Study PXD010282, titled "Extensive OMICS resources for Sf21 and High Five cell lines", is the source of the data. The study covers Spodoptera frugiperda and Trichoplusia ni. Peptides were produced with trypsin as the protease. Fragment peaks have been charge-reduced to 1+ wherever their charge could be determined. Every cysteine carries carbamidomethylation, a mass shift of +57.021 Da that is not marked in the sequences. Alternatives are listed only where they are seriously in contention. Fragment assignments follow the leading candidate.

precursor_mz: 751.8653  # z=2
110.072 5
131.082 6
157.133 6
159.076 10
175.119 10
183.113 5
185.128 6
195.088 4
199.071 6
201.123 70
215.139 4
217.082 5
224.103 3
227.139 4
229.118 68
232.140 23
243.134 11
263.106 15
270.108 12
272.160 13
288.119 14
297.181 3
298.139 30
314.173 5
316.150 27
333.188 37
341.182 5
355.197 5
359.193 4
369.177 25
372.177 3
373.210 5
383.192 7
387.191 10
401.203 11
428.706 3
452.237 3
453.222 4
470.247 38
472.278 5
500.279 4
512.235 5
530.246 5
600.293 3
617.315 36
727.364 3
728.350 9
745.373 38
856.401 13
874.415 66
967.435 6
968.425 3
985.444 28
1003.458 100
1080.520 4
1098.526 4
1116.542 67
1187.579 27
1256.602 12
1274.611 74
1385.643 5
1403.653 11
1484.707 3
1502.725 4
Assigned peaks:
y1+ +R: 175.12
y2+ +G: 232.14
y3+ +T: 333.19
y4+ +H: 470.25
y5+ +F: 617.32
y6+ +Q: 745.37
y7+ +E: 874.42
y8+ +E: 1003.46
y9+ +L: 1116.54
y10+ +A: 1187.58
y11+ +S: 1274.61
y12+ +E: 1403.65
b2+ +VE: 229.12
b3+ +S: 316.15
b4+ +A: 387.19
y4-H2O+: 452.24
y4-NH3+: 453.22
y5-NH3+: 600.29
y6-H2O+: 727.36
y6-NH3+: 728.35
y7-H2O+: 856.40
y7-H2O++: 428.71
y8-H2O+: 985.44
y9-H2O+: 1098.53
y11-H2O+: 1256.60
y12-H2O+: 1385.64
b3-H2O+: 298.14
b4-H2O+: 369.18
a2+: 201.12
a4+: 359.19
precursor+: 1502.73
internal SA-CO: 131.08
internal AL-CO: 157.13
internal SA: 159.08
internal AL: 185.13
internal ES-H2O: 199.07
internal LE-CO: 215.14
internal ES: 217.08
internal LE: 243.13
internal ESA-H2O: 270.11
internal SAL: 272.16
internal ESA: 288.12
internal ALE: 314.17
internal LEE: 372.18
internal ESAL: 401.20
imm. H: 110.07
Top candidate: VESALEEQFHTGR (very high, 99%)
Monoisotopic mass: 1501.7161 Da
Precursor mass error: -0.0 ppm
Intensity explained: 91%
Cleavages seen: 12 of 12
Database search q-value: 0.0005
Measured neutral mass: 1501.716 Da